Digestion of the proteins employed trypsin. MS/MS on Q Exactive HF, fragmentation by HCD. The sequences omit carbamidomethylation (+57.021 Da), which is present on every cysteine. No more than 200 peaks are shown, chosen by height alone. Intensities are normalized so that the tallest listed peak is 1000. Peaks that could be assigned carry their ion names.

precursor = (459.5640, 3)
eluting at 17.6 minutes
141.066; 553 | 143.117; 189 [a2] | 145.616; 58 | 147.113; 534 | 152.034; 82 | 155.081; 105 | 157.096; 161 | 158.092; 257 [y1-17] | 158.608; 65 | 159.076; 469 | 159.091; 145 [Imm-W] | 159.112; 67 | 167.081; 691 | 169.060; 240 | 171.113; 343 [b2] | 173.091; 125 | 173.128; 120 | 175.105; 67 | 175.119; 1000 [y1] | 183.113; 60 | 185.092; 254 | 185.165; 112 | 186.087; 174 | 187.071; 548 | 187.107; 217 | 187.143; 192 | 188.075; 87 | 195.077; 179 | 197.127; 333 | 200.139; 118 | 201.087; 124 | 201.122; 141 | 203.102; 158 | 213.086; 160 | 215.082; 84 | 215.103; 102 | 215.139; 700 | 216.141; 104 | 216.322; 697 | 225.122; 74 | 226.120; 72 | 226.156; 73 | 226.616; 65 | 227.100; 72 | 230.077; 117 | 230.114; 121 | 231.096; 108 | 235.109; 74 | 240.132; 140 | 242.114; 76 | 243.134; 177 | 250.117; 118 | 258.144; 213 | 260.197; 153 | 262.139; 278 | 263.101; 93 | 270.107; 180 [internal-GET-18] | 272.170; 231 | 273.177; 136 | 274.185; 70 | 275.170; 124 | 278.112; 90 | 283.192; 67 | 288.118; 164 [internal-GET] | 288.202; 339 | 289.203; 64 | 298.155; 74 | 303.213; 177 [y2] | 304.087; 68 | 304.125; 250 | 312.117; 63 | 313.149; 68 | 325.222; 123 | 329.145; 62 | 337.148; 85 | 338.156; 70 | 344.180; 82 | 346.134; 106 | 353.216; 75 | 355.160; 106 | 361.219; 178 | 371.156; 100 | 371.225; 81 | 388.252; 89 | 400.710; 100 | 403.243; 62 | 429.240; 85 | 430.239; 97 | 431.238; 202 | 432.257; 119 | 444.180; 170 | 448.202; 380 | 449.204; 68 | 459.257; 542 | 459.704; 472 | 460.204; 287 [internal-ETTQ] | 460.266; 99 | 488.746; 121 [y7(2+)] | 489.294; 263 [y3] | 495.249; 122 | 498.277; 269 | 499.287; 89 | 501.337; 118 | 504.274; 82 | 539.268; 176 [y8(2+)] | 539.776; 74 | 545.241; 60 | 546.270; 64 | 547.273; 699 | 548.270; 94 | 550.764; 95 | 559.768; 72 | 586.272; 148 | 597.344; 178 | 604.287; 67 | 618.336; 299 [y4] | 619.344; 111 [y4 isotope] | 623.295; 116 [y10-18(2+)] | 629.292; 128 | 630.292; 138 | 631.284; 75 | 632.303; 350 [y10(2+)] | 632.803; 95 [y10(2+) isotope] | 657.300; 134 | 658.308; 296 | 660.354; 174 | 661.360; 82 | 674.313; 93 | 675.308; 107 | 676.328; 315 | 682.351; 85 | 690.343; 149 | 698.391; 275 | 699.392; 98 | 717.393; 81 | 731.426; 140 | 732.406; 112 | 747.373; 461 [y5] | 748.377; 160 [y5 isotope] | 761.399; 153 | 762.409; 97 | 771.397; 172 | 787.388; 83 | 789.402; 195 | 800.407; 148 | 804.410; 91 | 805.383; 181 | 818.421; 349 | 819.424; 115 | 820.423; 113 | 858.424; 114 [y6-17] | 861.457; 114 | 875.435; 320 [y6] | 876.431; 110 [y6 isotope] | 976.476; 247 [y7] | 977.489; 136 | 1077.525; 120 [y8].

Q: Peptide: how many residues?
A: Its length is 11 residues.

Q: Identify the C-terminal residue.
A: Arginine (R).

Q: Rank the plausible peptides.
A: LGETTQEEWKR
ID confidence: 0.99
Probable co-eluting peptide: VGTLVGEDK, charge 2, m/z 459.25; its peaks: y1 147.113, b2 157.096, b3 258.144, y2 262.139, y4 448.202, y5 547.273, y6 660.354, y7 761.399, y8 818.421